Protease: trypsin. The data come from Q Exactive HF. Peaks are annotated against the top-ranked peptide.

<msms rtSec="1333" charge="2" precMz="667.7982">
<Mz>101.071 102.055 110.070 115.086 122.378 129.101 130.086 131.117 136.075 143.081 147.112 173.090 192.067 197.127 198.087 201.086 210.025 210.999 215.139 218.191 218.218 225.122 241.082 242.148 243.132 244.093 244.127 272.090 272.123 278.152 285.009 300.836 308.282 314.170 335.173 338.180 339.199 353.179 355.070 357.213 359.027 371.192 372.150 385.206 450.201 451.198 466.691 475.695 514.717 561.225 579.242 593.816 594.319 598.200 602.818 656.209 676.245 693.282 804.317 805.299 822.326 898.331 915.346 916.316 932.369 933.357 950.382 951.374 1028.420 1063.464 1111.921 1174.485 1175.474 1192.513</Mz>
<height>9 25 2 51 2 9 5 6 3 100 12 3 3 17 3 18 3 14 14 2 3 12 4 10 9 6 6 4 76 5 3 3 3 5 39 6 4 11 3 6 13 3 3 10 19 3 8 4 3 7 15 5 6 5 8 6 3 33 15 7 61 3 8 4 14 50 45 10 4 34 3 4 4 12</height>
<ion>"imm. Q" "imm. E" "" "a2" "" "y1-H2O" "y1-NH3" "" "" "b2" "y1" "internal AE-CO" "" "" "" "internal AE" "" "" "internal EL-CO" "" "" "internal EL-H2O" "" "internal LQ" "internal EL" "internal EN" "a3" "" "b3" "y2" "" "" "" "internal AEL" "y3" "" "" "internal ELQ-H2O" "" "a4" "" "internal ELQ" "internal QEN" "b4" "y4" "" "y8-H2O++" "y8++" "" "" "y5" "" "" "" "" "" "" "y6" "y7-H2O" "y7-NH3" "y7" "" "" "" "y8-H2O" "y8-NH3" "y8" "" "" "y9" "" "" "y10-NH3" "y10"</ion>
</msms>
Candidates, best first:
1. AAELQENEDGMK (confidence 99%)
Formula: C53H87N15O23S; Cleavages seen: 10 of 11; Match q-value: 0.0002; Measured neutral mass: 1333.582 Da